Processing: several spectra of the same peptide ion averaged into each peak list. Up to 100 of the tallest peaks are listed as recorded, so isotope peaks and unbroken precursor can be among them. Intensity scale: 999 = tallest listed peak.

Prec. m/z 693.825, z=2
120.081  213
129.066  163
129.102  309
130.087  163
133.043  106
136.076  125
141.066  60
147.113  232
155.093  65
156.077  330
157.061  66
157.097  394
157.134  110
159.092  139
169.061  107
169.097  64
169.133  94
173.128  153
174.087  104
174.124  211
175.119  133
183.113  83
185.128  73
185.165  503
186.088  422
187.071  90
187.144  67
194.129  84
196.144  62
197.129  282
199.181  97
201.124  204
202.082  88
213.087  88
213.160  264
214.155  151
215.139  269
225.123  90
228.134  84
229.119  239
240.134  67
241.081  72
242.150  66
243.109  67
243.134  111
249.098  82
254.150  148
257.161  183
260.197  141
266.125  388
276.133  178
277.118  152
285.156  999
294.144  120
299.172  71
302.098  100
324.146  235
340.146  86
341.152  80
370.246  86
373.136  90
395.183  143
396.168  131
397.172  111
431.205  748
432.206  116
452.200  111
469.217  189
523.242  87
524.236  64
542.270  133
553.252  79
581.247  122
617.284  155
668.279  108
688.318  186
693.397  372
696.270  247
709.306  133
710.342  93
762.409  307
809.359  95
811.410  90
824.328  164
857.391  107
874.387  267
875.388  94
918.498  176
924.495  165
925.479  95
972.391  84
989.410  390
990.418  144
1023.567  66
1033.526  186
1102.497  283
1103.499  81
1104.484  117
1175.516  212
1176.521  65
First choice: VGQIDGEAWHQF
Confidence: 99%
Modified residues: none
Chemical formula: C63H87N17O19
Calculated monoisotopic mass: 1385.6364 Da
Matched intensity: 35%
Bonds covered: 8 of 11
Source protein: Protein YdgA (ydgA, P77804)
Location: 299-310
Species: Escherichia coli
Order not fixed by the main ion series: V1-G2, G6-E7, Q11-F12
Fragment matches: y(2) (294.144), y(3) (431.205), y(4) (617.284), y(5) (688.318), y(7) (874.387), y(8) (989.410), y(9) (1102.497), b(2) (157.097), b(3) (285.156), y(2)-H2O (276.133), y(2)-NH3 (277.118), y(8)-NH3 (972.391), a(2) (129.102), a(3) (257.161), GQI internal (299.172), DGE internal (302.098), DGEA internal (373.136), AWH internal (395.183), WHQ internal (452.200), AWHQ internal (523.242), imm F (120.081), imm W (159.092), y(3) M+1 (432.206), AWHQ internal M+1 (524.236), y(7) M+1 (875.388), y(8) M+1 (990.418), y(9) M+1 (1103.499)

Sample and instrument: Organism(s): Escherichia coli. Fragmentation technique: HCD.